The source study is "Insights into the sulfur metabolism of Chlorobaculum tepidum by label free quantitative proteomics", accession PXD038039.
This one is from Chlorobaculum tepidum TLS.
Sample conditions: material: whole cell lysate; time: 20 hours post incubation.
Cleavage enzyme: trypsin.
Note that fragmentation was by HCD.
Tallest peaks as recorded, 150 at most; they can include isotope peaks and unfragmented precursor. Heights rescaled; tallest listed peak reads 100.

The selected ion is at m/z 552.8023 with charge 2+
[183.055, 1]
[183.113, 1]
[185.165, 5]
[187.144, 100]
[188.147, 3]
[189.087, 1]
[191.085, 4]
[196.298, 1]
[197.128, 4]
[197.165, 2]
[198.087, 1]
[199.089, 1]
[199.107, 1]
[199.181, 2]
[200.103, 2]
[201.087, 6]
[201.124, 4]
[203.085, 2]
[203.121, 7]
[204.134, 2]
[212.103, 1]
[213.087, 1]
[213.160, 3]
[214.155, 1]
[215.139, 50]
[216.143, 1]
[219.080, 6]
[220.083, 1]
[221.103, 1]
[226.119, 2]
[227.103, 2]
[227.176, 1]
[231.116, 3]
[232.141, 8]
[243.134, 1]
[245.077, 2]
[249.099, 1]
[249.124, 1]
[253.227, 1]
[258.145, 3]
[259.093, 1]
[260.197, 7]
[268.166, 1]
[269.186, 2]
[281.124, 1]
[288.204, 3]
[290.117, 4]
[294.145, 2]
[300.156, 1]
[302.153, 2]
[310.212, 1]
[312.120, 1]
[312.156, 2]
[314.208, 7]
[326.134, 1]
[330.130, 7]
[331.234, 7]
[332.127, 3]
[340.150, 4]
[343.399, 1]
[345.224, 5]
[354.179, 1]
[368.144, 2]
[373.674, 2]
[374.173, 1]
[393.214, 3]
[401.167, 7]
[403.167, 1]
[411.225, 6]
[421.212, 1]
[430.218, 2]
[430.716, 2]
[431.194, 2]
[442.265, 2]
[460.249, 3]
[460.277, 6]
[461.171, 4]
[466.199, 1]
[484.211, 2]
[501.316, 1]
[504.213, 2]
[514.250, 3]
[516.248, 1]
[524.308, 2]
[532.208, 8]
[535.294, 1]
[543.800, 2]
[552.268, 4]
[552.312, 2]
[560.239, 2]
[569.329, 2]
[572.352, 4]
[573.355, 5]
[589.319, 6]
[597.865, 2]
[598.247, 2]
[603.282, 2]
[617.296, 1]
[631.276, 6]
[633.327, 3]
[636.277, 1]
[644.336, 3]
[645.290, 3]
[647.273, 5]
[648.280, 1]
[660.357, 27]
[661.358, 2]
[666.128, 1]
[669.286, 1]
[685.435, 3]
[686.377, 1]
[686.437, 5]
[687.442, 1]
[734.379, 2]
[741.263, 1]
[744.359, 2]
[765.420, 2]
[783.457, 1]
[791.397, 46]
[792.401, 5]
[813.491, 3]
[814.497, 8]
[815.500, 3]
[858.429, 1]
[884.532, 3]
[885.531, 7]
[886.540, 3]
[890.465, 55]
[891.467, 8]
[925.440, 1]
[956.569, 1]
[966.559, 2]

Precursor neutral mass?
Using (m/z − 1.00728) × 2, the mass is 1103.590 Da.

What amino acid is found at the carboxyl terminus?
That is lysine (K).

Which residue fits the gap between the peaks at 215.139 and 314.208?
The gap is 99.069, which matches valine (V), residue mass 99.068.

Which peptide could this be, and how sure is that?
1. TLVMAEEALK 99%

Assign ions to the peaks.
260.197 = y2 | 331.234 = y3 | 460.277 = y4 | 589.319 = y5 | 660.357 = y6 | 791.397 = y7 | 890.465 = y8 | 215.139 = b2 | 314.208 = b3 | 442.265 = y4-H2O | 197.128 = b2-H2O | 187.144 = a2 | 543.800 = precursor-H2O 2+ | 185.165 = int(LV-CO) | 201.087 = int(AE) | 203.085 = int(MA) | 203.121 = int(VM-CO) | 213.160 = int(LV) | 231.116 = int(VM) | 259.093 = int(EE) | 302.153 = int(VMA) | 312.120 = int(AEE-H2O) | 330.130 = int(AEE) | 332.127 = int(MAE) | 401.167 = int(AEEA) | 431.194 = int(VMAE) | 461.171 = int(MAEE) | 188.147 = a2 isotope | 216.143 = b2 isotope | 661.358 = y6 isotope | 792.401 = y7 isotope | 891.467 = y8 isotope
Probably co-isolated: M[Oxidation]AAQIANVLR, charge 2, m/z 551.81; its peaks: 219.080 = b2 | 288.204 = y2 | 290.117 = b3 | 501.316 = y4 | 572.352 = y5 | 685.435 = y6 | 813.491 = y7 | 884.532 = y8